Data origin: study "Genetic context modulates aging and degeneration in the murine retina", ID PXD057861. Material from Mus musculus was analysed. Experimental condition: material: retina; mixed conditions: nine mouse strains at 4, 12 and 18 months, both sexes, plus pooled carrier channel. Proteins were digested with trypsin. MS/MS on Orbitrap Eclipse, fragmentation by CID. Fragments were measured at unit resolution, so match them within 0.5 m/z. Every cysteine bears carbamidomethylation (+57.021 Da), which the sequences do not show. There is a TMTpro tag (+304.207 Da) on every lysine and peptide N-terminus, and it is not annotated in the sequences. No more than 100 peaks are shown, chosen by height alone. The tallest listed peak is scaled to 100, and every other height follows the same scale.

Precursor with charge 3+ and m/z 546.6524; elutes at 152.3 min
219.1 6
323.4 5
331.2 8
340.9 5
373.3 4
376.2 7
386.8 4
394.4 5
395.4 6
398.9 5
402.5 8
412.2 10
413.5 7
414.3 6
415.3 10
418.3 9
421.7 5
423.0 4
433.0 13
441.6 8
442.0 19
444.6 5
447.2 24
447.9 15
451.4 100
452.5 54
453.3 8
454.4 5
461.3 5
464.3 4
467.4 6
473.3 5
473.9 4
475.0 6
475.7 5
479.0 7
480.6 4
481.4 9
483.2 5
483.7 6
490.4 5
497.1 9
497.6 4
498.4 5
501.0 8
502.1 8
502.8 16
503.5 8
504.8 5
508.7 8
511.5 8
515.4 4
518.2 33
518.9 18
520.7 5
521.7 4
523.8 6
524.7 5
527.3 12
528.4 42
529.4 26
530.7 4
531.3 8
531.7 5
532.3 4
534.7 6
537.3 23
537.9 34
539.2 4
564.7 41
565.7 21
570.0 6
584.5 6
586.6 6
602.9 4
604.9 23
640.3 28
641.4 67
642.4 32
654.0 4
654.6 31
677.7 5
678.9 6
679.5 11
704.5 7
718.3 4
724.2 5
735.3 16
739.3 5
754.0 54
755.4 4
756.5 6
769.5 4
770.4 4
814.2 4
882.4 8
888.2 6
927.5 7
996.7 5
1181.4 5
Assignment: LTTDFNVIVQAL
ID confidence: 0.75
Other contenders: none found
Measured neutral mass: 1636.935 Da
Identified fragments: 331.2 -> y3; 418.3 -> b1; 735.3 -> b4; 882.4 -> b5; 604.9 -> b8²⁺; 654.6 -> b9²⁺; 754.0 -> b11²⁺; 412.2 -> y4-H2O